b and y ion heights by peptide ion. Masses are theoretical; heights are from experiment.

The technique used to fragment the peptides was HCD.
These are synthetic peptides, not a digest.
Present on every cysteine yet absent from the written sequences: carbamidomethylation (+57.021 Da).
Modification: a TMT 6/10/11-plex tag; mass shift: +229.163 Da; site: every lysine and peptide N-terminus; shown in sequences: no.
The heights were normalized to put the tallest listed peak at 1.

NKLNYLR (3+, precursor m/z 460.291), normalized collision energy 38
175.119 = 0.90 "y1+"
288.203 = 0.07 "y2+"
344.213 = 0.08 "b1+"
351.239 = 0.28 "b2++"
407.781 = 0.22 "b3++"
451.266 = 0.04 "y3+"
464.803 = 1.00 "b4++"
518.329 = 0.04 "y6++"
546.334 = 0.24 "b5++"
565.309 = 0.05 "y4+"
678.393 = 0.05 "y5+"

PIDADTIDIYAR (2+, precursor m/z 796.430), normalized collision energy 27
175.119 = 0.28 "y1+"
246.156 = 0.03 "y2+"
409.219 = 0.06 "y3+"
440.307 = 0.18 "b2+"
522.303 = 1.00 "y4+"
555.334 = 0.79 "b3+"
626.371 = 0.05 "b4+"
637.330 = 0.03 "y5+"
741.398 = 0.31 "b5+"
750.414 = 0.02 "y6+"
842.446 = 0.05 "b6+"
851.462 = 0.22 "y7+"
955.530 = 0.02 "b7+"
966.489 = 0.02 "y8+"
1037.526 = 0.22 "y9+"
1070.557 = 0.31 "b8+"
1152.553 = 0.05 "y10+"
1183.641 = 0.04 "b9+"
1265.637 = 0.01 "y11+"
1346.704 = 0.01 "b10+"

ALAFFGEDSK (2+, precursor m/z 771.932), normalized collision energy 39
301.207 = 0.99 "b1+"
376.276 = 0.24 "y1+"
414.291 = 0.83 "b2+"
463.308 = 1.00 "y2+"
485.328 = 0.87 "b3+"
578.335 = 0.19 "y3+"
632.397 = 0.44 "b4+"
707.377 = 0.06 "y4+"
764.399 = 0.33 "y5+"
779.465 = 0.15 "b5+"
836.487 = 0.06 "b6+"
911.467 = 0.23 "y6+"
965.529 = 0.06 "b7+"
1058.536 = 0.20 "y7+"
1080.556 = 0.19 "b8+"
1129.573 = 0.17 "y8+"
1167.588 = 0.03 "b9+"
1242.657 = 0.10 "y9+"

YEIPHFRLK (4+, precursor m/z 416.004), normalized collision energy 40
310.534 = 0.05 "y5+++"
323.234 = 0.02 "y3++"
342.885 = 0.01 "y6+++"
376.276 = 0.15 "y1+"
393.234 = 0.67 "b1+"
396.768 = 0.23 "y4++"
465.298 = 0.36 "y5++"
489.360 = 0.14 "y2+"
513.824 = 0.38 "y6++"
522.276 = 1.00 "b2+"
570.366 = 0.01 "y7++"
634.887 = 0.01 "y8++"
635.360 = 0.12 "b3+"
792.529 = 0.02 "y4+"

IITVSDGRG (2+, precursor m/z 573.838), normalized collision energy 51
232.140 = 0.32 "y2+"
289.162 = 1.00 "y3+"
343.254 = 0.66 "b1+"
404.189 = 0.06 "y4+"
456.338 = 0.40 "b2+"
491.221 = 0.04 "y5+"
557.386 = 0.37 "b3+"
590.289 = 0.05 "y6+"
656.454 = 0.04 "b4+"
691.337 = 0.03 "y7+"
804.421 = 0.03 "y8+"
858.513 = 0.03 "b6+"

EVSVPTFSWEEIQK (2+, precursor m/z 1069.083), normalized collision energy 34
359.213 = 0.41 "b1+"
376.276 = 0.30 "y1+"
458.281 = 0.31 "b2+"
504.334 = 0.29 "y2+"
545.313 = 1.00 "b3+"
617.418 = 0.22 "y3+"
644.382 = 0.80 "b4+"
741.434 = 0.01 "b5+"
746.461 = 0.20 "y4+"
747.396 = 0.04 "y10++"
842.482 = 0.07 "b6+"
875.504 = 0.12 "y5+"
989.551 = 0.05 "b7+"
1061.583 = 0.10 "y6+"
1076.583 = 0.08 "b8+"
1148.615 = 0.14 "y7+"
1262.662 = 0.02 "b9+"
1295.683 = 0.05 "y8+"
1391.704 = 0.04 "b10+"
1396.731 = 0.05 "y9+"
1493.784 = 0.73 "y10+"
1520.747 = 0.05 "b11+"
1592.852 = 0.05 "y11+"
1633.831 = 0.03 "b12+"
1679.884 = 0.08 "y12+"
1761.890 = 0.02 "b13+"
1778.953 = 0.03 "y13+"

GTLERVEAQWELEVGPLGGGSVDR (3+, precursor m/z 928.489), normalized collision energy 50
175.119 = 1.00 "y1+"
195.111 = 0.04 "y3++"
287.192 = 0.16 "b1+"
290.146 = 0.08 "y2+"
388.239 = 0.30 "b2+"
393.737 = 0.14 "b5++"
443.271 = 0.06 "b6++"
476.246 = 0.07 "y4+"
501.323 = 0.37 "b3+"
507.793 = 0.15 "b7++"
533.268 = 0.05 "y5+"
543.311 = 0.07 "b8++"
590.289 = 0.07 "y6+"
607.341 = 0.32 "b9++"
630.366 = 0.35 "b4+"
700.380 = 0.13 "b10++"
760.395 = 0.10 "y8+"
764.901 = 0.39 "b11++"
786.467 = 0.06 "b5+"
821.444 = 0.05 "b12++"
857.448 = 0.13 "y9+"
885.965 = 0.08 "b13++"
914.469 = 0.21 "y10+"
1013.537 = 0.09 "y11+"
1014.578 = 0.13 "b7+"
1085.615 = 0.11 "b8+"
1213.674 = 0.10 "b9+"
1255.664 = 0.06 "y13+"

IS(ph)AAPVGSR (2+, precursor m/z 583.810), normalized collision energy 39
175.119 = 1.00 "y1+"
258.150 = 0.01 "y5++"
262.151 = 0.09 "y2+"
319.172 = 0.20 "y3+"
343.254 = 0.78 "b1+"
418.241 = 0.05 "y4+"
510.253 = 0.07 "b2+"
515.294 = 0.76 "y5+"
581.290 = 0.15 "b3+"
586.331 = 0.27 "y6+"
652.327 = 0.39 "b4+"
657.368 = 0.54 "y7+"
848.448 = 0.02 "b6+"

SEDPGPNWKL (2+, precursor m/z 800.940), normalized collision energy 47
317.202 = 0.31 "b1+"
446.245 = 0.34 "b2+"
489.360 = 0.21 "y2+"
561.272 = 1.00 "b3+"
675.439 = 0.08 "y3+"
715.346 = 0.07 "b5+"
789.482 = 0.04 "y4+"
886.535 = 0.06 "y5+"
926.442 = 0.04 "b7+"
943.556 = 0.03 "y6+"
1040.609 = 0.05 "y7+"

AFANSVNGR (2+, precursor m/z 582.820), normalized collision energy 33
175.119 = 0.48 "y1+"
232.140 = 0.16 "y2+"
301.207 = 0.99 "b1+"
346.183 = 0.12 "y3+"
445.252 = 0.09 "y4+"
448.276 = 0.49 "b2+"
519.313 = 0.44 "b3+"
532.284 = 0.17 "y5+"
633.356 = 0.61 "b4+"
646.327 = 0.28 "y6+"
717.364 = 0.44 "y7+"
720.388 = 1.00 "b5+"
819.456 = 0.58 "b6+"
864.432 = 0.91 "y8+"
933.499 = 0.28 "b7+"
990.521 = 0.28 "b8+"

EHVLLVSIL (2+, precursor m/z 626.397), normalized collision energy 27
245.186 = 0.12 "y2+"
332.218 = 0.05 "y3+"
354.716 = 0.33 "b4++"
411.258 = 1.00 "b5++"
431.286 = 0.02 "y4+"
447.295 = 0.05 "y8++"
460.792 = 0.56 "b6++"
496.272 = 0.02 "b2+"
504.308 = 0.70 "b7++"
560.850 = 0.02 "b8++"
595.340 = 0.07 "b3+"
708.424 = 0.09 "b4+"
821.508 = 0.09 "b5+"
920.577 = 0.09 "b6+"
1007.609 = 0.05 "b7+"

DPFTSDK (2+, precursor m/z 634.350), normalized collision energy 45
345.197 = 1.00 "b1+"
376.276 = 0.52 "y1+"
442.250 = 0.06 "b2+"
491.303 = 0.06 "y2+"
578.335 = 0.10 "y3+"
589.318 = 0.06 "b3+"
679.382 = 0.09 "y4+"
690.366 = 0.02 "b4+"
826.451 = 0.04 "y5+"
892.425 = 0.03 "b6+"
923.504 = 0.14 "y6+"